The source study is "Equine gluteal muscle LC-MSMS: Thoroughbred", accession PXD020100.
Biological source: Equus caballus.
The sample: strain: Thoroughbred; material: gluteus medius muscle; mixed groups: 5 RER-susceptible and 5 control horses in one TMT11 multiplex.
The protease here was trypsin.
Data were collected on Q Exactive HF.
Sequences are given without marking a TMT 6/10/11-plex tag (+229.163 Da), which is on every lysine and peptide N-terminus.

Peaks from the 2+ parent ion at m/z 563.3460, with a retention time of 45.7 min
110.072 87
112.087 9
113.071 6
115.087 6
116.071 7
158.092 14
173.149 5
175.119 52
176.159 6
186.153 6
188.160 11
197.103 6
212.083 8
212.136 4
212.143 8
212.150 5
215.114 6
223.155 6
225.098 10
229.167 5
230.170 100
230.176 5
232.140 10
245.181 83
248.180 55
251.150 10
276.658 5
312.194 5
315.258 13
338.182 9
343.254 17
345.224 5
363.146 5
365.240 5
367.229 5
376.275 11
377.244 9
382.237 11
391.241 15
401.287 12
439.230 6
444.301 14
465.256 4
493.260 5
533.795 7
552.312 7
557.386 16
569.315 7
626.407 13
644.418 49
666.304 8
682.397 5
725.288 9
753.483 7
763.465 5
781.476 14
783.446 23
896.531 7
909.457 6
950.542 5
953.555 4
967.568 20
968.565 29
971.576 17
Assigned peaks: 230.170 whole tag, 110.072 immonium H, 175.119 y(1), 644.418 b(4), 783.446 y(7), 343.254 b(1), 557.386 b(3), 391.241 b(5)++, 158.092 y(1)-NH3, 444.301 b(2), 781.476 b(5), 626.407 b(4)-H2O, 315.258 a(1), 382.237 b(5)-H2O++, 232.140 y(2), 225.098 internal SH, 251.150 internal HI, 338.182 internal ISH, 112.087 immonium R-NH3, 753.483 a(5), 569.315 y(5), 223.155 internal HI-CO, 197.103 internal SH-CO, 215.114 y(2)-NH3, 439.230 internal TISH, 345.224 y(3), 682.397 y(6), 763.465 b(5)-H2O, 465.256 y(4)-NH3
ID: ITISHIGR [99%]
PTMs: only the fixed ones | Molecular formula: C47[13C]4H89N14[15N]O13 | Mass error: -8.4 ppm | Intensity explained: 57% | Protein's organism: Equus caballus | Neutral mass: 1124.677 Da | Residues the ladder does not order: none